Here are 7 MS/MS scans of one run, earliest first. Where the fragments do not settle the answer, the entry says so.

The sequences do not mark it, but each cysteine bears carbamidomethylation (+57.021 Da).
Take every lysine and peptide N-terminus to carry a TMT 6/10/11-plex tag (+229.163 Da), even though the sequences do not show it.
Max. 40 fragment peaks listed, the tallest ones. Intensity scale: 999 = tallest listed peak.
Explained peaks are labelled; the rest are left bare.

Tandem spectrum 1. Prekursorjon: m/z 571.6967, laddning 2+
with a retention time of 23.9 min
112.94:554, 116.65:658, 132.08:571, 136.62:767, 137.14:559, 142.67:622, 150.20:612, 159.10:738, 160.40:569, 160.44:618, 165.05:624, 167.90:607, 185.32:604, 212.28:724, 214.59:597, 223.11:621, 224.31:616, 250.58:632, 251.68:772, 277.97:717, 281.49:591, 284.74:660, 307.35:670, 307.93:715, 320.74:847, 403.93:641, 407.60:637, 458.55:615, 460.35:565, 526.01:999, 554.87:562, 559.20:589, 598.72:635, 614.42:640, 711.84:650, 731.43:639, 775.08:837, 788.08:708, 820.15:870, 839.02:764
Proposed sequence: none found
Observed mass: 1141.379 Da

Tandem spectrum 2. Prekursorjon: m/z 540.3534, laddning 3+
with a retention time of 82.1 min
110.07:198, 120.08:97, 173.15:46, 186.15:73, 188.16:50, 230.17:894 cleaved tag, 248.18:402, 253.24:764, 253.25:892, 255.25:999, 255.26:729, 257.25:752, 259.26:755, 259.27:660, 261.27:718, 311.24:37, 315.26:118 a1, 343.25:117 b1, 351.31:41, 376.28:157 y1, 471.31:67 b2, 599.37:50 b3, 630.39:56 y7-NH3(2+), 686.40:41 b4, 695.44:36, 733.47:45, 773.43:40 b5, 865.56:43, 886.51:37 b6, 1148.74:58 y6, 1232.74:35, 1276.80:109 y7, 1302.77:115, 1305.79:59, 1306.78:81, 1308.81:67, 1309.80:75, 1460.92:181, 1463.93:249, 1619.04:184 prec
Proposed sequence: LQQSSLKK
Confidence: strong
Mass error: -0.2 ppm; Bond coverage: 7 of 7; Organism: Mytilus galloprovincialis; Observed mass: 1618.038 Da

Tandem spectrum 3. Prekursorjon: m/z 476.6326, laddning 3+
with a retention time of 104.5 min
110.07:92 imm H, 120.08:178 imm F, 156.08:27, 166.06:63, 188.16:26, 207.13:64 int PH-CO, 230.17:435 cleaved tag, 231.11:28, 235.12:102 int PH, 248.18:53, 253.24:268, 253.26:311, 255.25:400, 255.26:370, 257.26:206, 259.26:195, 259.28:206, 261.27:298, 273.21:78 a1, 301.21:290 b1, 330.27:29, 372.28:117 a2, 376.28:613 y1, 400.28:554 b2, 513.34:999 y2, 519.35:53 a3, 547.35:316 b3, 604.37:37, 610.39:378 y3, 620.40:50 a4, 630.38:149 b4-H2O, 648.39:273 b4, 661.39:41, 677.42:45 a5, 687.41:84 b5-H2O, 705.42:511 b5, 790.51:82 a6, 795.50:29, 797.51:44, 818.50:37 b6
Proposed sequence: AVFTGLPHK
Confidence: very strong
Mass error: +4.0 ppm; Bond coverage: 8 of 8; Organism: Mytilus galloprovincialis; Observed mass: 1426.876 Da

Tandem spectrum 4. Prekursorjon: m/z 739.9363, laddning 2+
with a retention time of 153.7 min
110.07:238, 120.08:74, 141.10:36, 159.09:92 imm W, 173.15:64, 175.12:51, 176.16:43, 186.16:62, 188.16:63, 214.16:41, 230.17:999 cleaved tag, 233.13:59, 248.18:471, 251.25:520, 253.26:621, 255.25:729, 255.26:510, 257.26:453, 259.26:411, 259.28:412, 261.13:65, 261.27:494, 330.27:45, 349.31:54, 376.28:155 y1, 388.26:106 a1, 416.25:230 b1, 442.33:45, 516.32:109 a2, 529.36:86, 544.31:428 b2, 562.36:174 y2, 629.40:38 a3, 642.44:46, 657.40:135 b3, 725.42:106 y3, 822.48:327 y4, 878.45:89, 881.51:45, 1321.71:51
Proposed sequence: WQIPYWK
Confidence: strong
Mass error: +6.3 ppm; Bond coverage: 6 of 6; Observed mass: 1477.858 Da

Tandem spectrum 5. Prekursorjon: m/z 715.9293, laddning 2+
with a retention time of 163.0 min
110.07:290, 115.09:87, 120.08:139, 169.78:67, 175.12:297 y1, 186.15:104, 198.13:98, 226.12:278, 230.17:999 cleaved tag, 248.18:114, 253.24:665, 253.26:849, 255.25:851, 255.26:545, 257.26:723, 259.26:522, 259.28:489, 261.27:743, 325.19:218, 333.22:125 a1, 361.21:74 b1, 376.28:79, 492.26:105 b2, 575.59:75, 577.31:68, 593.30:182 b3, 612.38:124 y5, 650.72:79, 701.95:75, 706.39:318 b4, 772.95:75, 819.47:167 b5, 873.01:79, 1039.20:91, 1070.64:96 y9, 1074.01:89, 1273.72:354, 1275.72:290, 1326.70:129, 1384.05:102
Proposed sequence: MMTLIPQVLR
Confidence: strong
Mass error: +6.2 ppm; Bond coverage: 6 of 9; Organism: Mytilus galloprovincialis; Observed mass: 1429.844 Da

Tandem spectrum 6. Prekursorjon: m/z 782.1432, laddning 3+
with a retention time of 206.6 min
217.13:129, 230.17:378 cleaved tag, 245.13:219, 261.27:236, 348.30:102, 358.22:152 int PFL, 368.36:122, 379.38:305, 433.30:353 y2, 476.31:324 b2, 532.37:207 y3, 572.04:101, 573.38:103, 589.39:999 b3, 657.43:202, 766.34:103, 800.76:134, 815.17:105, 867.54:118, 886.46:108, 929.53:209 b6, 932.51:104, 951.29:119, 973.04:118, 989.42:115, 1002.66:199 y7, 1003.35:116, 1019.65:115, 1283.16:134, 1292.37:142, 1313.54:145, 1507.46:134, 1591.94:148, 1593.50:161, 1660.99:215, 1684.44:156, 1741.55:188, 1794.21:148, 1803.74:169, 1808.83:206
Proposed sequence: FVIPDQNISVPFLLVGK
Confidence: strong
Mass error: +4.5 ppm; Bond coverage: 6 of 16; Organism: Mytilus galloprovincialis; Observed mass: 2343.408 Da

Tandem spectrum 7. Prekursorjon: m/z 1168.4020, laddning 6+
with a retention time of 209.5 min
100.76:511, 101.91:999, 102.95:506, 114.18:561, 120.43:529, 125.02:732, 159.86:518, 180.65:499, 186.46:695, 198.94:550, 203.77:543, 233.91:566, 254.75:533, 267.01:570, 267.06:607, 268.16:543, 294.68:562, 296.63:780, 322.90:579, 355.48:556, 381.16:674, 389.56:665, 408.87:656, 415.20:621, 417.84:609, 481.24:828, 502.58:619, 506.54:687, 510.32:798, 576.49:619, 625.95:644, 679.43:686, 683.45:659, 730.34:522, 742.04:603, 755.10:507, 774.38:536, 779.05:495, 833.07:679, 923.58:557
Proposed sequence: unassigned
Observed mass: 7004.368 Da

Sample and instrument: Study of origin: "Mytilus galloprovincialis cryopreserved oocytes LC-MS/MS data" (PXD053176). Sample from Mytilus galloprovincialis. Sample conditions: material: oocytes; multiplexed conditions: seawater control, DMSO 1.5 M, ethylene glycol 1.5 M, each cryoprotectant with flash freezing or monitored slow freezing; fraction: 8. Proteins were proteolysed with trypsin. Mass spectrometer used: LTQ Orbitrap Elite.